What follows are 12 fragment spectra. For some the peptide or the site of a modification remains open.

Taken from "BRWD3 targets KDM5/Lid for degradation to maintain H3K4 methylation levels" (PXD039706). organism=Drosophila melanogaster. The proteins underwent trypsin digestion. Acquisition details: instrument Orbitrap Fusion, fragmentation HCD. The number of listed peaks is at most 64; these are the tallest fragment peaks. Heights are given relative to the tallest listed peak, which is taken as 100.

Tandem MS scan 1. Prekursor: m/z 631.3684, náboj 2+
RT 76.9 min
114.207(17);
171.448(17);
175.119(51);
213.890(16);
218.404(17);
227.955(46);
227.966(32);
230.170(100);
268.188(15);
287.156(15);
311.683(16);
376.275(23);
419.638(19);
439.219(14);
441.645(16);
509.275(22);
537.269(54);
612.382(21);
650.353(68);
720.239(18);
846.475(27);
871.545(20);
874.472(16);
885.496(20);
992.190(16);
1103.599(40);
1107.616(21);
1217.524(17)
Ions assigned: y1 (175.119); y5 (612.382); y7 (885.496); b2 (537.269); b3 (650.353); b5 (846.475); a2 (509.275); whole tag (230.170)
Proposed sequence: [TMT6plex]-FC[Carbamidomethyl]IPVLQR (98%)
Protein: Eukaryotic translation initiation factor 4G1, isoform B (eIF4G1, A8DZ29)
Species: Drosophila melanogaster

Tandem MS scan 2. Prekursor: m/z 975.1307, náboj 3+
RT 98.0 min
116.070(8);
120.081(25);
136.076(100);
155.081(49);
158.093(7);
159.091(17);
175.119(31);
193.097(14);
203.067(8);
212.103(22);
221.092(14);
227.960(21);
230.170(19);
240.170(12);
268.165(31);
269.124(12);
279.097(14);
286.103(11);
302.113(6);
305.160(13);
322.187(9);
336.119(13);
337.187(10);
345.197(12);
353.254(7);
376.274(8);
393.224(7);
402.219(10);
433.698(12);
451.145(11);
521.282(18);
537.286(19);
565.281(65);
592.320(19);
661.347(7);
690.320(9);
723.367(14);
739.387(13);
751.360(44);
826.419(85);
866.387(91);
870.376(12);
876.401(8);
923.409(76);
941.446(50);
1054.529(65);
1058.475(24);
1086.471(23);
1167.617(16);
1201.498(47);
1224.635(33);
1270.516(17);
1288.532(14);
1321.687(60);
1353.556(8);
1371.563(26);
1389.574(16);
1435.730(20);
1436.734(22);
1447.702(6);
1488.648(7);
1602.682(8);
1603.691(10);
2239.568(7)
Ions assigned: y1 (175.119); y2 (322.187); y3 (393.224); y5 (521.282); y6 (592.320); y7 (739.387); y8 (826.419); y9 (941.446); y10 (1054.529); y11 (1167.617); y12 (1224.635); y13 (1321.687); y13++ (661.347); y14 (1435.730); b1 (345.197); b2 (402.219); b3 (565.281); b4 (751.360); b5 (866.387); b6 (923.409); b7 (1086.471); b8 (1201.498); b9 (1288.532); b10 (1389.574); b11 (1488.648); b12 (1602.682); y1-NH3 (158.093); y2-NH3 (305.160); b9-H2O (1270.516); b10-H2O (1371.563); a3 (537.286); a4 (723.367); a7 (1058.475); int(PG) (155.081); int(GY-CO) (193.097); int(DS) (203.067); int(NP) (212.103); int(GY) (221.092); int(PGI) (268.165); int(NPG) (269.124); int(YD) (279.097); int(WD) (302.113); int(DGY) (336.119); int(DGYD) (451.145); immonium F (120.081); immonium Y (136.076); immonium W (159.091); whole tag (230.170); y14 isotope (1436.734); b12 isotope (1603.691)
Proposed sequence: [TMT6plex]-DGYWDGYDSTVNPGIIDSFAGAAFR (99%)
Protein: Curly Su (cysu, Q9VEJ9)
Species: Drosophila melanogaster

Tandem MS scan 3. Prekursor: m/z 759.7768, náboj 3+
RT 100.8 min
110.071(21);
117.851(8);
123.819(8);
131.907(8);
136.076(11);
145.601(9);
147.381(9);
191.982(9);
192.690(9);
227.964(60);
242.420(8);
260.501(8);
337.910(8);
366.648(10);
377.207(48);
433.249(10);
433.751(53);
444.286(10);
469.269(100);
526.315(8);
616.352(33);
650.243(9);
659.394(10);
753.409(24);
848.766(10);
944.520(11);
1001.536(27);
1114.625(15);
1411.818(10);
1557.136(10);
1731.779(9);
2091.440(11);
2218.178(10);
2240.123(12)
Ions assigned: y9 (944.520); y10 (1001.536); y11 (1114.625); y14 (1411.818); b4 (616.352); b5 (753.409); b5++ (377.207); b6++ (433.751); b7++ (469.269); immonium H (110.071)
Proposed sequence: [TMT6plex]-TLGDHLALLIGAIGENATIR (90%)
Protein: Elongation factor Ts, mitochondrial (mEFTs, Q9VJC7)
Species: Drosophila melanogaster

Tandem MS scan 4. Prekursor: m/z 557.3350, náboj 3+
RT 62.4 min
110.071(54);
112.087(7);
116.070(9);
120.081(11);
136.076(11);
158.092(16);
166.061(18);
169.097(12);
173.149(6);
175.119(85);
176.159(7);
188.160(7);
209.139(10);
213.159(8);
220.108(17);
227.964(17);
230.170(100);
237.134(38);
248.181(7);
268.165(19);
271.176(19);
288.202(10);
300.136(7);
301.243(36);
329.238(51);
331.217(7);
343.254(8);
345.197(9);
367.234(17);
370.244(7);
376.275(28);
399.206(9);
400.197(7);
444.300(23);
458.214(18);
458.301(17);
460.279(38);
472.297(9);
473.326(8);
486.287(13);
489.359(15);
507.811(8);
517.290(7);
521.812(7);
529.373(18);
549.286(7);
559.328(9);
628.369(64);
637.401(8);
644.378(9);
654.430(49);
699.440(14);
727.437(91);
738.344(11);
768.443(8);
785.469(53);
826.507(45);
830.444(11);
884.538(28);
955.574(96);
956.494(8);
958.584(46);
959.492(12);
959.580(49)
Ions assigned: y1 (376.275); y2 (489.359); y6 (955.574); b3 (559.328); b6 (830.444); a1 (331.217); immonium H (110.071); whole tag (230.170)
Proposed sequence: [TMT6plex]-ESIVGDTIHLK[TMT6plex] (60%)

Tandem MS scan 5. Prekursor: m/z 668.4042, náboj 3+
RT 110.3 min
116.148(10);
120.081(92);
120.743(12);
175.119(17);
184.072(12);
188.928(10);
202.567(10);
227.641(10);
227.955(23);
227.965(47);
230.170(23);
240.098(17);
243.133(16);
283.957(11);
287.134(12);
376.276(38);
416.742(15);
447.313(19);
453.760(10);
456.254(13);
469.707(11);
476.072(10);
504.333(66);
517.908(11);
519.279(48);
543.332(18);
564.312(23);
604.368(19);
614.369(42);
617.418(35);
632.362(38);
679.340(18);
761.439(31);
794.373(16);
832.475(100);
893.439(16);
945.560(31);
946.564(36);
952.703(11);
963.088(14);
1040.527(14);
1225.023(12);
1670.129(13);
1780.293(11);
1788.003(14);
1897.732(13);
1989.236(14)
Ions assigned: y1 (376.276); y2 (447.313); y3 (504.333); y4 (617.418); b3 (543.332); b4 (614.369); b5 (761.439); b6 (832.475); b7 (945.560); int(LE) (243.133); immonium F (120.081); whole tag (230.170); b7 isotope (946.564)
Proposed sequence: [TMT6plex]-EALAFAILEQALGAK[TMT6plex] (99%)
Protein: AT02348p (UQCR-C2, Q9VV75)
Species: Drosophila melanogaster

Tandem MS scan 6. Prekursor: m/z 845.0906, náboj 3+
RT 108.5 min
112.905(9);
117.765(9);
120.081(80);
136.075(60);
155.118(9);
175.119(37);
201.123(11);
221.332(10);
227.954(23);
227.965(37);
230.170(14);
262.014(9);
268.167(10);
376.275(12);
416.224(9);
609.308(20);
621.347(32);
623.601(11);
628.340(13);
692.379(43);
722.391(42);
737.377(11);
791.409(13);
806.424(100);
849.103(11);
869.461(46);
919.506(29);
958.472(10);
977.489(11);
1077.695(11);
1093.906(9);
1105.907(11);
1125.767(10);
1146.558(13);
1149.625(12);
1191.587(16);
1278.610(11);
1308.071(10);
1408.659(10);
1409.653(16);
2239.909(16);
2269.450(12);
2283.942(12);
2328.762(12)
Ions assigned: y1 (175.119); y6 (692.379); y7 (806.424); y8 (919.506); b3 (609.308); b4 (722.391); b5 (869.461); b7 (1146.558); int(SI) (201.123); immonium F (120.081); immonium Y (136.075); whole tag (230.170)
Proposed sequence: [TMT6plex]-YSEIFYNFSSFLNPGSIYR (90%)

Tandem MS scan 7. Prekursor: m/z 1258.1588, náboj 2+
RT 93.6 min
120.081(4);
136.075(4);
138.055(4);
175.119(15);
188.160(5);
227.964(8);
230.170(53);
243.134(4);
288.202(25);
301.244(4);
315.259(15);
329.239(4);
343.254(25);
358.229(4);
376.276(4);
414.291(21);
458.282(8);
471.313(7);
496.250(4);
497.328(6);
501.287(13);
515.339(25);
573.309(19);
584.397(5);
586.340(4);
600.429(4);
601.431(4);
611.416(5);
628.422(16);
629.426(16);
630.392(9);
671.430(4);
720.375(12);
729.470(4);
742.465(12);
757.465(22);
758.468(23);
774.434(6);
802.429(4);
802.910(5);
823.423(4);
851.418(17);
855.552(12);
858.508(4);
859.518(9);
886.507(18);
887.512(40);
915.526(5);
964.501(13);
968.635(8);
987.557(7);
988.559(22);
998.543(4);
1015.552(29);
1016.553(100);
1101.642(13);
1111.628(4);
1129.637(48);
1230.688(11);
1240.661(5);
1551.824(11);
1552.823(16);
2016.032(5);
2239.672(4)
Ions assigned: y1 (175.119); y2 (288.202); y14 (1551.824); b1 (343.254); b2 (458.282); b3 (573.309); b4 (720.375); b5 (851.418); b6 (964.501); a1 (315.259); a5 (823.423); immonium F (120.081); whole tag (230.170); y14 isotope (1552.823)
Proposed sequence: [TMT6plex]-LDDFMLPNGQVAQLNLNDLR (90%)
Protein: Protein mesh (mesh, Q0KHY3)
Species: Drosophila melanogaster

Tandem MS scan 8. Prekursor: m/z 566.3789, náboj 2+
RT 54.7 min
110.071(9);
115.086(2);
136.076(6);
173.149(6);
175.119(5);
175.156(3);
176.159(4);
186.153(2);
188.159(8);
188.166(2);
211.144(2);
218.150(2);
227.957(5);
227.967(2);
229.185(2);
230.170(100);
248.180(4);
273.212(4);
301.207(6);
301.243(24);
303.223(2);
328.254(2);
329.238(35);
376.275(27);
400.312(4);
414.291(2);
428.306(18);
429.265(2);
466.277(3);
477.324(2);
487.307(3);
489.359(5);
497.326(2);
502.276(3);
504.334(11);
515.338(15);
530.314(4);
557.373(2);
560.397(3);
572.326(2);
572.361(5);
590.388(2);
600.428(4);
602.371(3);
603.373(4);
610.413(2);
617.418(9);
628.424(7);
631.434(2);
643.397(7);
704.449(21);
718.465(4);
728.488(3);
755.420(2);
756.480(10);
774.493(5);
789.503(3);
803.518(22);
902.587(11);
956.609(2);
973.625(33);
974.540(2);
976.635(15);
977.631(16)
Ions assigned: y1 (376.275); y2 (489.359); y3 (560.397); y4 (631.434); y5 (718.465); b1 (301.207); b2 (414.291); b4 (572.361); b5 (643.397); b6 (756.480); a1 (273.212); a6 (728.488); precursor-H2O++ (557.373); whole tag (230.170)
Proposed sequence: [TMT6plex]-ALSAALK[TMT6plex] (75%); else [TMT6plex]-ALSAAIK[TMT6plex] (15%)
Leucine and isoleucine cannot be told apart here.

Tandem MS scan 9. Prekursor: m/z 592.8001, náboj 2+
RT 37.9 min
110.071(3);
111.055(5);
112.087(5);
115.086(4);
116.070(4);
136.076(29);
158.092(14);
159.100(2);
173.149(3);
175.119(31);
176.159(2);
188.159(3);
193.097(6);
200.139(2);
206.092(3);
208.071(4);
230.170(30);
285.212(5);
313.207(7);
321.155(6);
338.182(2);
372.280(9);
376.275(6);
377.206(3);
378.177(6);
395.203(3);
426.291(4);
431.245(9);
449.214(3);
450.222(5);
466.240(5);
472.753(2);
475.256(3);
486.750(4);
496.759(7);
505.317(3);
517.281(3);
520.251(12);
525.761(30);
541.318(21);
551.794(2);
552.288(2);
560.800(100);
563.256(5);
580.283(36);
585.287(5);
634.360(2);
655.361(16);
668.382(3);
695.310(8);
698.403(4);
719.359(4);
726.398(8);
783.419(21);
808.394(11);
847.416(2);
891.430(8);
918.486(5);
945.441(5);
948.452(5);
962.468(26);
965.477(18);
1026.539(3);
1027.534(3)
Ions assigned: y1 (175.119); y2 (338.182); y3 (395.203); y4 (466.240); y5 (580.283); y6 (695.310); y7 (808.394); b1 (377.206); b4 (719.359); b6 (847.416); y1-NH3 (158.092); y2-NH3 (321.155); y3-NH3 (378.177); y4-NH3 (449.214); y5-NH3 (563.256); b2-CH4SO (426.291); b3-CH4SO (541.318); b4-CH4SO (655.361); b5-CH4SO (726.398); b6-CH4SO (783.419); precursor-CH4SO++ (560.800); immonium R-NH3 (112.087); immonium Y (136.076); whole tag (230.170)
Proposed sequence: [TMT6plex]-M[Oxidation]LDNAGYR (99%)

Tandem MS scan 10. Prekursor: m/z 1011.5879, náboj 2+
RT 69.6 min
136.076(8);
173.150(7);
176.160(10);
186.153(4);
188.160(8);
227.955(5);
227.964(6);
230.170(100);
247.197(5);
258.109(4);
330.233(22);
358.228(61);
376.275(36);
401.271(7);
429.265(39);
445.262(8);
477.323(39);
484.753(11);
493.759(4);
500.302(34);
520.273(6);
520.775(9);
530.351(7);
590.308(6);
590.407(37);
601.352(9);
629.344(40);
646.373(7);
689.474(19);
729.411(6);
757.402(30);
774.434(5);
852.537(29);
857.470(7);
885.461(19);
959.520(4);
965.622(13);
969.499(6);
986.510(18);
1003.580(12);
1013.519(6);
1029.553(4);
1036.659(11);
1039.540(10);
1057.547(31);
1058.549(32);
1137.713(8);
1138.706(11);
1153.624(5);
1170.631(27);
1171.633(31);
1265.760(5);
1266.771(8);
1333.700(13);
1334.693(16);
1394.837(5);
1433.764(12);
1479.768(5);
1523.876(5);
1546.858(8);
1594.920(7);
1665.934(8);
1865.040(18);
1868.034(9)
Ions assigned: y1 (376.275); y2 (477.323); y3 (590.407); y4 (689.474); y5 (852.537); y6 (965.622); y7 (1036.659); y8 (1137.713); y9 (1265.760); b1 (358.228); b2 (429.265); b3 (500.302); b4 (629.344); b5 (757.402); b6 (885.461); b7 (986.510); b8 (1057.547); b9 (1170.631); b10 (1333.700); b8-H2O (1039.540); a1 (330.233); a2 (401.271); a4 (601.352); a5 (729.411); a6 (857.470); a8 (1029.553); int(EQ) (258.109); immonium Y (136.076); whole tag (230.170); b8 isotope (1058.549); b9 isotope (1171.633); b10 isotope (1334.693)
Proposed sequence: [TMT6plex]-QAAEQQTAIYVLTK[TMT6plex] (99%)
Protein: RE61793p (Tb, Q9VBD0)
Species: Drosophila melanogaster

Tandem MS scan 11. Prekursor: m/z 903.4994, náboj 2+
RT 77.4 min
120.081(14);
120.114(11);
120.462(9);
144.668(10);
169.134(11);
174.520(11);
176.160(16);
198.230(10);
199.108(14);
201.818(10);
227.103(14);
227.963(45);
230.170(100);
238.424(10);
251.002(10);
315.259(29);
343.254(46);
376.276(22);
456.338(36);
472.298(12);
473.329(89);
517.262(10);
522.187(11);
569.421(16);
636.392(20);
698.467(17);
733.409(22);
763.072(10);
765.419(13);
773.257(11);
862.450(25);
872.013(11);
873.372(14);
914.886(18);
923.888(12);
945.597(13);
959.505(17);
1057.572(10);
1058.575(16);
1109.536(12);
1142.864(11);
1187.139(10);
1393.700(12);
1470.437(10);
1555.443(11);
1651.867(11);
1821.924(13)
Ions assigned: y1 (376.276); y2 (473.329); b1 (343.254); b2 (456.338); b3 (569.421); b4 (698.467); a1 (315.259); whole tag (230.170)
Proposed sequence: [TMT6plex]-LLIEMTENC[Carbamidomethyl]PK[TMT6plex] (99%)
Protein: FI07923p (Karybeta3, Q9VN44)
Species: Drosophila melanogaster

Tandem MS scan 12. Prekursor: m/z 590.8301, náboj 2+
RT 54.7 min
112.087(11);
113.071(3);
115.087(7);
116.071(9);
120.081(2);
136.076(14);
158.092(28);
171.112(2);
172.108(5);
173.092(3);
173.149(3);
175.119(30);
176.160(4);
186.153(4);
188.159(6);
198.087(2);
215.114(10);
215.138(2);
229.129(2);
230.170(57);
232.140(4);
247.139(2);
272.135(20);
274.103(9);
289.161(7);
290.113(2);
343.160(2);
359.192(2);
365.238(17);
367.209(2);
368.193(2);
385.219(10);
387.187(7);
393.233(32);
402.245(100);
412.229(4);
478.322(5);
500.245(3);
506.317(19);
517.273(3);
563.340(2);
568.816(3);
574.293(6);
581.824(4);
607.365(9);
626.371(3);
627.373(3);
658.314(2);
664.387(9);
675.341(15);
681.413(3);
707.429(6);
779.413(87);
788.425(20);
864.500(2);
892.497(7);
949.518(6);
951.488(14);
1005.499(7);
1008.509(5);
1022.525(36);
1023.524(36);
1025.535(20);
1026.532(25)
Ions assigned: y1 (175.119); y2 (232.140); y3 (289.161); y4 (402.245); y5 (517.273); y6 (574.293); y7 (675.341); y8 (788.425); b1 (393.233); b2 (506.317); b3 (607.365); b4 (664.387); b5 (779.413); b6 (892.497); b7 (949.518); y1-NH3 (158.092); y2-NH3 (215.114); y3-NH3 (272.135); y4-NH3 (385.219); y5-NH3 (500.245); y7-NH3 (658.314); a1 (365.238); a2 (478.322); a6 (864.500); precursor-H2O++ (581.824); int(LG) (171.112); int(LT) (215.138); int(TGD) (274.103); int(GDLG) (343.160); int(LTGD) (387.187); immonium R-NH3 (112.087); immonium Y (136.076); whole tag (230.170)
Proposed sequence: [TMT6plex]-YLTGDLGGR (99%)
Protein: Probable isocitrate dehydrogenase [NAD] subunit alpha, mitochondrial (Idh3a, Q9VWH4)
Species: Drosophila melanogaster